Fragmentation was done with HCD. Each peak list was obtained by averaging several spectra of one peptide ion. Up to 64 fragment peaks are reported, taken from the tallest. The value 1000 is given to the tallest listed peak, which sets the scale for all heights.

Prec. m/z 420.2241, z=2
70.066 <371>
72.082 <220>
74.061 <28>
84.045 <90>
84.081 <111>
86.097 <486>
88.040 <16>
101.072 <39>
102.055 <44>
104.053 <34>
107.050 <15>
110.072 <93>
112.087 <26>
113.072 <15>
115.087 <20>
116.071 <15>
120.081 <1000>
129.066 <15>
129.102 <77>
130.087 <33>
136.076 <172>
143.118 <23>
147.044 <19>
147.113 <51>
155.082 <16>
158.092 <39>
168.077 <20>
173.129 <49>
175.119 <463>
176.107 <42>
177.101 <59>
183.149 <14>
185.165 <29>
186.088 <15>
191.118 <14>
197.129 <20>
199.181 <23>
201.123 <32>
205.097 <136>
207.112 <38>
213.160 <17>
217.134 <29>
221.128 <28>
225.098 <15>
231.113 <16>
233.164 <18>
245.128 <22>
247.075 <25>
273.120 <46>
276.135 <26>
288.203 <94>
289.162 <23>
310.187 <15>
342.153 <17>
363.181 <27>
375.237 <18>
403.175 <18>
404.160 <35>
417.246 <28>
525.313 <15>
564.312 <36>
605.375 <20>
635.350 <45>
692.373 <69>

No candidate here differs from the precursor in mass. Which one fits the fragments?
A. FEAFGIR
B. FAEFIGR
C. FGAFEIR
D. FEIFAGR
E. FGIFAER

C

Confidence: 0.99
Identified fragments: 175.119 is y(1), 288.203 is y(2), 417.246 is y(3), 564.312 is y(4), 635.350 is y(5), 692.373 is y(6), 205.097 is b(2), 276.135 is b(3), 158.092 is y(1)-17, 177.101 is a(2), 101.072 is int GA-28, 129.066 is int GA, 84.045 is E-18 immonium, 86.097 is L/I immonium, 102.055 is E immonium, 112.087 is R-17 immonium, 120.081 is F immonium